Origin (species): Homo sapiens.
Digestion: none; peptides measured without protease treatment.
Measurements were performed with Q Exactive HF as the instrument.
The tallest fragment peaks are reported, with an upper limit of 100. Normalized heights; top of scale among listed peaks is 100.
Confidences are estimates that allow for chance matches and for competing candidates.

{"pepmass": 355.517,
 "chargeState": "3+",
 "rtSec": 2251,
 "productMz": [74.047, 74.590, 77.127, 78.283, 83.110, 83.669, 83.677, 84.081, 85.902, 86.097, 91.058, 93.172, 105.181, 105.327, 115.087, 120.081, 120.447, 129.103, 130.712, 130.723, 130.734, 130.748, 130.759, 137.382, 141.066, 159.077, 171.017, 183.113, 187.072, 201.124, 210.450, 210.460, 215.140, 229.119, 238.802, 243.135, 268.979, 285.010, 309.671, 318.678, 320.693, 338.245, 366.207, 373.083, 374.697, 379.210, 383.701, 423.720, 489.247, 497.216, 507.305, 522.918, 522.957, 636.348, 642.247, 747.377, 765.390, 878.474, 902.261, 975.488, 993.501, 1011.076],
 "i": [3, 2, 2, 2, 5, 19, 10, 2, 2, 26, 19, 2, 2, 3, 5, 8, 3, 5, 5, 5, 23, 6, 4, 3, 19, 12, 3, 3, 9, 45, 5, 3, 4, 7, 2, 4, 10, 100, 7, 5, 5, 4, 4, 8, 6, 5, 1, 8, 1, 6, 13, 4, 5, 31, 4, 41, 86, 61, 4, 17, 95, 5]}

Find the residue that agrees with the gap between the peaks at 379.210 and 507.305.
The difference is 128.095, which corresponds to lysine (K), residue mass 128.095.

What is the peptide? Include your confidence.
* ADIEEKRGF, 0.99

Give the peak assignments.
84.081 -> K-NH3 immonium | 86.097 -> L/I immonium | 120.081 -> F immonium | 159.077 -> a2 | 187.072 -> b2 | 201.124 -> internal-DI-CO | 215.140 -> internal-IE-CO | 229.119 -> internal-DI | 243.135 -> internal-IE | 309.671 -> y5-H2O++ | 318.678 -> y5++ | 379.210 -> y3 | 507.305 -> y4 | 636.348 -> y5 | 747.377 -> y6-H2O | 765.390 -> y6 | 878.474 -> y7 | 975.488 -> y8-H2O | 993.501 -> y8

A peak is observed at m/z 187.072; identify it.
m/z 187.072: b2, the first 2 residues (AD), charge 1+.

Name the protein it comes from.
Neutrophil cytosol factor 4 (NCF4, Q15080), residues 27 to 35.

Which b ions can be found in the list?
b2.